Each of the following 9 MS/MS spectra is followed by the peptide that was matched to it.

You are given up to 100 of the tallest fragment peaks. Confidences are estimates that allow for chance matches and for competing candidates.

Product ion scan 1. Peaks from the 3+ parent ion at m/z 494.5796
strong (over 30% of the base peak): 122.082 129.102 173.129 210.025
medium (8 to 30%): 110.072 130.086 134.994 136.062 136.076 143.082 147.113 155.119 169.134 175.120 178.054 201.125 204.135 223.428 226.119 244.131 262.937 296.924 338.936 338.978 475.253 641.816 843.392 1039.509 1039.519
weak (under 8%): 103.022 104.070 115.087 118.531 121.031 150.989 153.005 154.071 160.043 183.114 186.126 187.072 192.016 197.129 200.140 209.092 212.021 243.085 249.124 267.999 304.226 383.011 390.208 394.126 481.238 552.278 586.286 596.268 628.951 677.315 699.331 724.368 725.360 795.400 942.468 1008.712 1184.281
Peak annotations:
* 147.113 = y1
* 204.135 = y2
* 481.238 = y4
* 596.268 = y5
* 724.368 = y6
* 795.400 = y7
* 677.315 = y13 2+
* 200.140 = b2
* 586.286 = b6
* 129.102 = y1-H2O
* 130.086 = y1-NH3
* 183.114 = b2-NH3
* 136.076 = Imm-Y
Candidate sequences:
1. KAAAEDTAKDNYGK	90%
Calculated monoisotopic mass: 1480.7158 Da | Bond coverage: 9 of 13 | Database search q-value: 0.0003 | Protein match: Aspartate--tRNA ligase, cytoplasmic (DPS1, P04802) | Organism: Saccharomyces cerevisiae | Order not fixed by the main ion series: A3-D6, N11-Y12

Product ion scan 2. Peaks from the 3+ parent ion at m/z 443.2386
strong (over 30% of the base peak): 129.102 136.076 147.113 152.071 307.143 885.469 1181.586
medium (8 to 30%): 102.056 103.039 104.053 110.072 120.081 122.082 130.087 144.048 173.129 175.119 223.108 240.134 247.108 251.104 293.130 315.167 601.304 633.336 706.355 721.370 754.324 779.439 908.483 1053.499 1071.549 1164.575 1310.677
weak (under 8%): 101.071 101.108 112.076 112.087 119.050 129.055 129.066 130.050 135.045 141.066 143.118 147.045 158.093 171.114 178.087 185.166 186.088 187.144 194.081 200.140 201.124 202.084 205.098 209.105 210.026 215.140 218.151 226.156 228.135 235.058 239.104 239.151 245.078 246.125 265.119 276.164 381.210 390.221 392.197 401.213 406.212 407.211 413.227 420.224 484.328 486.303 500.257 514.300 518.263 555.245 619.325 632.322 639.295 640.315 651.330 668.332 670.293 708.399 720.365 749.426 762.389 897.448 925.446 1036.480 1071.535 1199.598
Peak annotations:
* 147.113 = y1
* 708.399 = y5
* 779.439 = y6
* 390.221 = y6 2+
* 908.483 = y7
* 1071.549 = y8
* 1199.598 = y9
* 420.224 = b3
* 1181.586 = b9
* 129.102 = y1-H2O
* 130.087 = y1-NH3
* 239.151 = b2-H2O
* 240.134 = b2-NH3
* 120.081 = b2-H2O 2+
* 518.263 = b8-NH3 2+
* 1164.575 = b9-NH3
* 101.108 = a1
* 101.071 = Imm-Q
* 102.056 = Imm-E
* 112.087 = Imm-R-NH3
* 136.076 = Imm-Y
Candidate sequences:
1. KQYEAYRLEK	99%
Calculated monoisotopic mass: 1326.6932 Da | Bond coverage: 6 of 9 | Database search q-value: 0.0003 | Protein match: Polyadenylate-binding protein, cytoplasmic and nuclear (PAB1, P04147) | Organism: Saccharomyces cerevisiae | Order not fixed by the main ion series: Y6-E9

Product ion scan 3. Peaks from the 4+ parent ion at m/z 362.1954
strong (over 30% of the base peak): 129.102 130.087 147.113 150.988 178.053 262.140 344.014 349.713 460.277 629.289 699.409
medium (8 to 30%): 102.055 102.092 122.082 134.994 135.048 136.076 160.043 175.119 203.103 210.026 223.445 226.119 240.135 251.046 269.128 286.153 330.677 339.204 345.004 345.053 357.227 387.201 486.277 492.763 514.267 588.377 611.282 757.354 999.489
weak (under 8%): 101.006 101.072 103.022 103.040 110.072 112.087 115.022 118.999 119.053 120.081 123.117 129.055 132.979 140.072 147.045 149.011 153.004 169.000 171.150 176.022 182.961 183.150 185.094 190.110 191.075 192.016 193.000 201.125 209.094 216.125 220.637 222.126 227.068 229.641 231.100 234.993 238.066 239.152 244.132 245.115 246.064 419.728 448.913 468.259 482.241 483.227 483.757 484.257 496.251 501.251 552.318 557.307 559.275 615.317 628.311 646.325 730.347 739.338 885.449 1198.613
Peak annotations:
* 147.113 = y1
* 262.140 = y2
* 460.277 = y4
* 588.377 = y5
* 448.913 = y11 3+
* 231.100 = b2
* 387.201 = b3
* 486.277 = b4
* 615.317 = b5
* 730.347 = b6
* 129.102 = y1-H2O
* 130.087 = y1-NH3
* 244.132 = y2-H2O
* 245.115 = y2-NH3
* 222.126 = y4-NH3 2+
* 699.409 = y6-NH3
* 349.713 = y6-H2O 2+
* 185.094 = b3-H2O 2+
* 468.259 = b4-H2O
* 203.103 = a2
* 514.267 = internal ERVE
* 101.072 = Imm-Q
* 102.055 = Imm-E
* 112.087 = Imm-R-NH3
Candidate sequences:
1. TERVEDQKVVDK	99%
Calculated monoisotopic mass: 1444.7522 Da | Bond coverage: 10 of 11 | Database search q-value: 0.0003 | Protein match: Large ribosomal subunit protein eL6B (RPL6B, P05739) | Organism: Saccharomyces cerevisiae | Order not fixed by the main ion series: none

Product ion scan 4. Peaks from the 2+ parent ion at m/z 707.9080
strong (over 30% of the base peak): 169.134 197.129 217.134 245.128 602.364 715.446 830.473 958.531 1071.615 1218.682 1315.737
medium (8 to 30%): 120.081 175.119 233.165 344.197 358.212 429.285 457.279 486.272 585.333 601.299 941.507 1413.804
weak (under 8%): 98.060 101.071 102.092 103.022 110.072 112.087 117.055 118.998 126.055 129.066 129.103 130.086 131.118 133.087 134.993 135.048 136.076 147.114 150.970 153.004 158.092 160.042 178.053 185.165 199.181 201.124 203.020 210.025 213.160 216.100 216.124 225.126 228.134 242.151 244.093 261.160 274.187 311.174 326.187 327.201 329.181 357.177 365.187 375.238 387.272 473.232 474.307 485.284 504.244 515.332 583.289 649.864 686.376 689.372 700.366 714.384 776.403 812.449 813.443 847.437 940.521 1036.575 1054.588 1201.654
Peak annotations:
* 175.119 = y1
* 274.187 = y2
* 387.272 = y3
* 515.332 = y4
* 602.364 = y5
* 715.446 = y6
* 830.473 = y7
* 958.531 = y8
* 1071.615 = y9
* 1218.682 = y10
* 1315.737 = y11
* 197.129 = b2
* 344.197 = b3
* 457.279 = b4
* 585.333 = b5
* 700.366 = b6
* 813.443 = b7
* 158.092 = y1-NH3
* 940.521 = y8-H2O
* 941.507 = y8-NH3
* 1054.588 = y9-NH3
* 1201.654 = y10-NH3
* 649.864 = y11-NH3 2+
* 326.187 = b3-H2O
* 169.134 = a2
* 429.285 = a4
* 185.165 = internal LV-CO
* 201.124 = internal IS
* 213.160 = internal LV
* 217.134 = internal PF-CO
* 233.165 = internal FL-CO
* 242.151 = internal LQ
* 244.093 = internal QD
* 245.128 = internal PF
* 261.160 = internal FL
* 311.174 = internal ISQ-H2O
* 329.181 = internal ISQ
* 357.177 = internal LQD
* 358.212 = internal PFL
* 486.272 = internal PFLQ
* 504.244 = internal FLQD
* 601.299 = internal PFLQD
* 714.384 = internal PFLQDI
* 101.071 = Imm-Q
* 112.087 = Imm-R-NH3
* 120.081 = Imm-F
Candidate sequences:
1. VPFLQDISQLVR	99%
Calculated monoisotopic mass: 1413.7980 Da | Bond coverage: 11 of 11 | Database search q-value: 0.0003 | Protein match: eIF-2-alpha kinase activator GCN1 (GCN1, P33892) | Organism: Saccharomyces cerevisiae | Order not fixed by the main ion series: none

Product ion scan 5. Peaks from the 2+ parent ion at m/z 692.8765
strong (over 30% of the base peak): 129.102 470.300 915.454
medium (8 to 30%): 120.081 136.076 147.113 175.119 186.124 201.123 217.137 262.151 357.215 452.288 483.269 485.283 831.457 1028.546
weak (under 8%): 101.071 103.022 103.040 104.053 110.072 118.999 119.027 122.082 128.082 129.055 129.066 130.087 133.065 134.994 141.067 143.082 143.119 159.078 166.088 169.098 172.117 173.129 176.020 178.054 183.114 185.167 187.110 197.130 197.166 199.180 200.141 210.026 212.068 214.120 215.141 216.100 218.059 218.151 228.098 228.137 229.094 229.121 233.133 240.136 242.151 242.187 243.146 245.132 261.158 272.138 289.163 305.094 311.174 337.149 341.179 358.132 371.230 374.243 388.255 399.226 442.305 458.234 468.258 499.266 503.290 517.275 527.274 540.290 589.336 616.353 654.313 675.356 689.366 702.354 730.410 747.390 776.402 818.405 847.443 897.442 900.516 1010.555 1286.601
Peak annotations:
* 175.119 = y1
* 262.151 = y2
* 589.336 = y5
* 818.405 = y8
* 915.454 = y9
* 458.234 = y9 2+
* 1028.546 = y10
* 229.121 = b2
* 357.215 = b3
* 470.300 = b4
* 897.442 = y9-H2O
* 452.288 = b4-H2O
* 201.123 = a2
* 442.305 = a4
* 371.230 = internal EKI
Candidate sequences:
1. VEKIPGGDVLDSR	99%
Calculated monoisotopic mass: 1383.7358 Da | Bond coverage: 7 of 12 | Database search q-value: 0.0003 | Protein match: T-complex protein 1 subunit gamma (CCT3, P39077) | Organism: Saccharomyces cerevisiae | Order not fixed by the main ion series: V1-E2, G6-D8, V9-D11

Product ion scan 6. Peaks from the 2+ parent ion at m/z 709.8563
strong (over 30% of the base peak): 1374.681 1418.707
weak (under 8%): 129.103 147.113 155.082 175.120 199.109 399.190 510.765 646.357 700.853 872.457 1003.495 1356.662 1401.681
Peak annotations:
* 175.120 = y1
* 646.357 = y6
* 510.765 = y9 2+
* 199.109 = b2
* 399.190 = b4
* 872.457 = y8-NH3
* 1003.495 = y9-NH3
* 700.853 = p-H2O 2+
* 1418.707 = p
Candidate sequences:
1. TPAEMSRPATTTR	90%
Calculated monoisotopic mass: 1417.6984 Da | Bond coverage: 4 of 12 | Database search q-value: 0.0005 | Protein match: Fatty acid synthase subunit alpha (FAS2, P19097) | Organism: Saccharomyces cerevisiae | Order not fixed by the main ion series: T1-P2, A3-E4, M5-R7, P8-T12

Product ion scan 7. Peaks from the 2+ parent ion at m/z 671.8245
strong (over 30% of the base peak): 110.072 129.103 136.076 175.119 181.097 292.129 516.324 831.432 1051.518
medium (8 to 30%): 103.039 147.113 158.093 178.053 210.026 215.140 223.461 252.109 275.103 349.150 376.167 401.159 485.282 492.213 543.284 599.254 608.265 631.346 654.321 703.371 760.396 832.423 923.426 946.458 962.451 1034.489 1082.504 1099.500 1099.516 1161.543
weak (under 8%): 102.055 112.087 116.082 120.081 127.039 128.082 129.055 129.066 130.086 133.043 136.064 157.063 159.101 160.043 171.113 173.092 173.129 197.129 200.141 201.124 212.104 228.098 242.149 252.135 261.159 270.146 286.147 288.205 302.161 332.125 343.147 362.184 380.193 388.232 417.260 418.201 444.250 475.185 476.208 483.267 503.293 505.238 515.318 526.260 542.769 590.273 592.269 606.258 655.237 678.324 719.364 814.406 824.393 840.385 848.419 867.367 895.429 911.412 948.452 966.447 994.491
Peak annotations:
* 147.113 = y1
* 261.159 = y2
* 417.260 = y3
* 516.324 = y4
* 631.346 = y5
* 760.396 = y6
* 831.432 = y7
* 994.491 = y8
* 1051.518 = y9
* 526.260 = y9 2+
* 292.129 = b2
* 349.150 = b3
* 1082.504 = b9
* 129.103 = y1-H2O
* 130.086 = y1-NH3
* 814.406 = y7-NH3
* 1034.489 = y9-NH3
* 1161.543 = y10-H2O
* 275.103 = b2-NH3
* 332.125 = b3-NH3
* 102.055 = Imm-E
* 112.087 = Imm-R-NH3
* 136.076 = Imm-Y
Candidate sequences:
1. YQGYAEDVRNK	99%
Calculated monoisotopic mass: 1341.6313 Da | Bond coverage: 9 of 10 | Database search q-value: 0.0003 | Protein match: Threonine--tRNA ligase, cytoplasmic (THS1, P04801) | Organism: Saccharomyces cerevisiae | Order not fixed by the main ion series: Y1-Q2

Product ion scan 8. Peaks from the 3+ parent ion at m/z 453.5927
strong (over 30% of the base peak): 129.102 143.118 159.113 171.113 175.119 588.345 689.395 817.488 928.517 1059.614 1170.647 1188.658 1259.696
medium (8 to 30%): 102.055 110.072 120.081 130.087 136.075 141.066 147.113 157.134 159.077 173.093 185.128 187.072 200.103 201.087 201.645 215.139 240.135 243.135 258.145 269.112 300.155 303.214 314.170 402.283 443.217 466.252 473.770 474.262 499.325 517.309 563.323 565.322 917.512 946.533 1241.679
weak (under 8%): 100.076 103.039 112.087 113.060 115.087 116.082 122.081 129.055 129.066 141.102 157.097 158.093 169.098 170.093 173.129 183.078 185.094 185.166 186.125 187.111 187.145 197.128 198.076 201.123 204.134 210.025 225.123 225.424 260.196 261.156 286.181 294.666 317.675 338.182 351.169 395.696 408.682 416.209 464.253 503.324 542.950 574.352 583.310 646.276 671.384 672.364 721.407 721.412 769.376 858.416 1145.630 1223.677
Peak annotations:
* 175.119 = y1
* 303.214 = y2
* 402.283 = y3
* 201.645 = y3 2+
* 517.309 = y4
* 588.345 = y5
* 689.395 = y6
* 817.488 = y7
* 946.533 = y8
* 473.770 = y8 2+
* 1059.614 = y9
* 1188.658 = y10
* 1259.696 = y11
* 171.113 = b2
* 300.155 = b3
* 158.093 = y1-NH3
* 671.384 = y6-H2O
* 672.364 = y6-NH3
* 928.517 = y8-H2O
* 1170.647 = y10-H2O
* 1241.679 = y11-H2O
* 143.118 = a2
* 159.077 = internal AD-CO
* 173.093 = internal TA
* 183.078 = internal AE-H2O
* 187.072 = internal AD
* 201.087 = internal AE
* 215.139 = internal EI-CO
* 225.123 = internal EI-H2O
* 240.135 = internal EK-H2O
* 243.135 = internal EI
* 258.145 = internal EK
* 314.170 = internal AEI
* 443.217 = internal AEIE
* 102.055 = Imm-E
* 112.087 = Imm-R-NH3
Candidate sequences:
1. VAEIEKTADVKR	99%
Calculated monoisotopic mass: 1357.7565 Da | Bond coverage: 11 of 11 | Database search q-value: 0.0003 | Protein match: Large ribosomal subunit protein eL20A (RPL20A, P0CX23) | Organism: Saccharomyces cerevisiae | Order not fixed by the main ion series: none

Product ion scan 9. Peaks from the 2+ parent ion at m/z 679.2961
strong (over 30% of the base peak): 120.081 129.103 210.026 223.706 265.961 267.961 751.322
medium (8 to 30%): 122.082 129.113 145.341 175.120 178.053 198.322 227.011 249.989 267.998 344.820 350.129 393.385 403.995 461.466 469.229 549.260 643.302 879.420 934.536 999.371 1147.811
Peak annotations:
* 175.120 = y1
* 549.260 = y5
* 751.322 = y7
* 879.420 = y8
* 350.129 = b3
* 120.081 = Imm-F
* 129.113 = Imm-R
Candidate sequences:
1. SDFEKSDTEGSR	90%
Calculated monoisotopic mass: 1356.5794 Da | Bond coverage: 5 of 11 | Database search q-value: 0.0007 | Protein match: tRNA(Thr) (cytosine(32)-N(3))-methyltransferase (ABP140, Q08641) | Organism: Saccharomyces cerevisiae | Order not fixed by the main ion series: S1-F3, S6-D7, T8-S11

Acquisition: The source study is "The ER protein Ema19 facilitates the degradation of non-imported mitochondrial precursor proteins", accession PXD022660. Species listed for the study: Chlamydomonas reinhardtii and Saccharomyces cerevisiae. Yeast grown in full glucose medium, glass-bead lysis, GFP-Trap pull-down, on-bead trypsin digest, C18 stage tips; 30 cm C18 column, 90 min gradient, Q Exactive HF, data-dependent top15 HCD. Digestion enzyme: trypsin. The experiment used Q Exactive HF as its mass spectrometer. Processing: isotope clusters collapsed and converted to charge 1; other peaks left as measured.